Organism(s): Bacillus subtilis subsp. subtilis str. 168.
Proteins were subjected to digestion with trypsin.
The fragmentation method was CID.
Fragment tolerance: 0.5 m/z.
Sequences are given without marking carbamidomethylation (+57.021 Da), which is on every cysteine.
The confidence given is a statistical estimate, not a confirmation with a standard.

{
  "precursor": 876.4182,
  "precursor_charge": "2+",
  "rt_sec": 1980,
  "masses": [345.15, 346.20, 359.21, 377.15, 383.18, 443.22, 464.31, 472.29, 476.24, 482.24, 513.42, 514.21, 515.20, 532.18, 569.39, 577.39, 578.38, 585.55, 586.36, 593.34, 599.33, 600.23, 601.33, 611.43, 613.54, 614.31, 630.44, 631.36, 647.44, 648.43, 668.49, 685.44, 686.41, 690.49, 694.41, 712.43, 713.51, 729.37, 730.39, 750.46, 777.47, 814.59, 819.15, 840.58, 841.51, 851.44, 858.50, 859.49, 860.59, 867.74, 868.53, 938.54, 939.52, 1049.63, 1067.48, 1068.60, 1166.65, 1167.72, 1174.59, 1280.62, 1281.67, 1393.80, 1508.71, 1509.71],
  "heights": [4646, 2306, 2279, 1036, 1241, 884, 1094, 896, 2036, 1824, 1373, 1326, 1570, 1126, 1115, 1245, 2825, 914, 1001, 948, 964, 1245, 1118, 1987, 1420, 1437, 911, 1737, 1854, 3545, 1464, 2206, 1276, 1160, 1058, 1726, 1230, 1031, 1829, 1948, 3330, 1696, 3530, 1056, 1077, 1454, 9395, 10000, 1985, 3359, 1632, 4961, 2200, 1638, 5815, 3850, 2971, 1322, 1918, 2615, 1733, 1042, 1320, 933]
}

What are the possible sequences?
DKDLNVESTGDTSAATK (0.99)

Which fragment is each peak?
b3	359.21
b4	472.29
b5-17	569.39
y6	578.38
b5	586.36
b6	685.44
b6 iso1	686.41
y8	750.46
b7	814.59
y16^2	819.15
y9	851.44
precursor-18^2	867.74
y10	938.54
y10 iso1	939.52
y11	1067.48
y11 iso1	1068.60
y12	1166.65
y12 iso1	1167.72
b11	1174.59
y13	1280.62
y13 iso1	1281.67
y14	1393.80
y15	1508.71
y15 iso1	1509.71

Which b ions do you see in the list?
b3, b4, b5, b6, b7 and b11.

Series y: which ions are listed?
y6, y8, y9, y10, y11, y12, y13, y14, y15 and y16.